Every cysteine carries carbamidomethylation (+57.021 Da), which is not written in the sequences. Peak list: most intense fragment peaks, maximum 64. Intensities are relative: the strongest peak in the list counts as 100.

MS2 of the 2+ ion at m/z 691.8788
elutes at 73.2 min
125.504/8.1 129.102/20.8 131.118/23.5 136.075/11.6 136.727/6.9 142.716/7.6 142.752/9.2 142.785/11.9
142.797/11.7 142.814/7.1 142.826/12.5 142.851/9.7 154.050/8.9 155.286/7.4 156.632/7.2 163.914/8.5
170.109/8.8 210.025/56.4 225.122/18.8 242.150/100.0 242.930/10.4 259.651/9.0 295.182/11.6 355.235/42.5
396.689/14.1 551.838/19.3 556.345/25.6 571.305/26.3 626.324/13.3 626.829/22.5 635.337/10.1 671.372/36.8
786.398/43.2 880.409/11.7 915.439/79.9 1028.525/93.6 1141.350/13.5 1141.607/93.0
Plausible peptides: {"LQLLEDDK[Label:2H(4)]ENR[Label:13C(6)]": "99%"}
Formula: C51[13C]6H93[2H]4N17O22
Precursor error: -1.2 ppm
Explained intensity: 65%
Cleavages seen: 8 of 10
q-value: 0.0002
Protein match: Poly [ADP-ribose] polymerase 1 (PARP1, P09874)
Precursor neutral mass: 1381.743 Da
Order not fixed by the main ion series: K8-E9, N10-R11
Peak labels: 295.182 [y(2)], 556.345 [y(4)], 671.372 [y(5)], 786.398 [y(6)], 915.439 [y(7)], 1028.525 [y(8)], 1141.607 [y(9)], 571.305 [y(9)^2], 635.337 [y(10)^2], 242.150 [b(2)], 355.235 [b(3)], 626.829 [y(10)-17^2], 225.122 [b(2)-17]

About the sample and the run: Sample: Homo sapiens. Experimental condition: strain: HEK293T; material: cells; extract: FLAG pull-down of PP7-tagged RNA. For digestion, trypsin was used. Precursors were fragmented using HCD; instrument: Orbitrap Fusion.